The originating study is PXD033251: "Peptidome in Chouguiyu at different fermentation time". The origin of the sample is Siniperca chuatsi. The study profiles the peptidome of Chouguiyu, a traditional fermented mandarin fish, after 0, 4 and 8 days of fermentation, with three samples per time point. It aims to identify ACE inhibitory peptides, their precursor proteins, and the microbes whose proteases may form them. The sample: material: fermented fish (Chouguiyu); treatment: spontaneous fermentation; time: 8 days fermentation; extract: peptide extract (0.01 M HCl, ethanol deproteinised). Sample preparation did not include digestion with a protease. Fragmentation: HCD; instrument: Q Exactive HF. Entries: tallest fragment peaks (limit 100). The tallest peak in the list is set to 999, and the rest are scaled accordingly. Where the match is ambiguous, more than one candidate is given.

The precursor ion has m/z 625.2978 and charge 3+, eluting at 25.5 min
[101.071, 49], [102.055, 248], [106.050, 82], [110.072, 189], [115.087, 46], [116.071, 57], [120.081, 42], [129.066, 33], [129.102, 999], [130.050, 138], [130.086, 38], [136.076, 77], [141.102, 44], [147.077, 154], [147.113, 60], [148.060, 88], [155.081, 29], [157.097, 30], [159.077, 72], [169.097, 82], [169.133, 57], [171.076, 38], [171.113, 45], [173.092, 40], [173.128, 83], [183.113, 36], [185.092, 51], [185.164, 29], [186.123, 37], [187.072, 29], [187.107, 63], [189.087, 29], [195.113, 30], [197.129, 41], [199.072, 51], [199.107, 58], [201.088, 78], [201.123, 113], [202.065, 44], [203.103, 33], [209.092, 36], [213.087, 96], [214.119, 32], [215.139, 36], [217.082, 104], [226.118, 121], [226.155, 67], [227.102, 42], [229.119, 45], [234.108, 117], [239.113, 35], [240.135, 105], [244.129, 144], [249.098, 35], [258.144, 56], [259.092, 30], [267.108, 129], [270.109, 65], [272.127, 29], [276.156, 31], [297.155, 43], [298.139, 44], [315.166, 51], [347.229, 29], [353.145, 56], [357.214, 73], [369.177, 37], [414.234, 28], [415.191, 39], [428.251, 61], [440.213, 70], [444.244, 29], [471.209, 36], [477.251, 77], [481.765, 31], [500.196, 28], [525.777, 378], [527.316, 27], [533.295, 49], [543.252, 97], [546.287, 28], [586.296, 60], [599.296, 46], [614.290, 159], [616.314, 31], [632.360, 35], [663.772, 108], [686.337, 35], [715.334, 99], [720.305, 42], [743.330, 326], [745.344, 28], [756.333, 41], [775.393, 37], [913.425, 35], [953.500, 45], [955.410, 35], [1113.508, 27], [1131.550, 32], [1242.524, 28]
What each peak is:
mz,ion
101.071,imm(Q)
102.055,imm(E)
106.050,y1
201.123,y2-H2O
258.144,y5-H2O²⁺
272.127,b4²⁺
347.229,y3
415.191,b3
444.244,y4-H2O
533.295,y5
543.252,b4
586.296,a5
614.290,b5
632.360,y6
715.334,a6
743.330,b6
955.410,b8
1131.550,y11
1242.524,b11
Likeliest peptide: REEQAEPDGTEVADKIS
How sure: 0.99
Molecular formula: C76H124N22O33
Calculated monoisotopic mass: 1872.8701 Da
Mass error: +0.8 ppm
Intensity explained: 21%
Bond coverage: 9 of 16
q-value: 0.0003
Observed mass: 1872.872 Da
Stretches of unproven order: R1-E3, P7-D8, G9-E11, A13-D14, K15-I16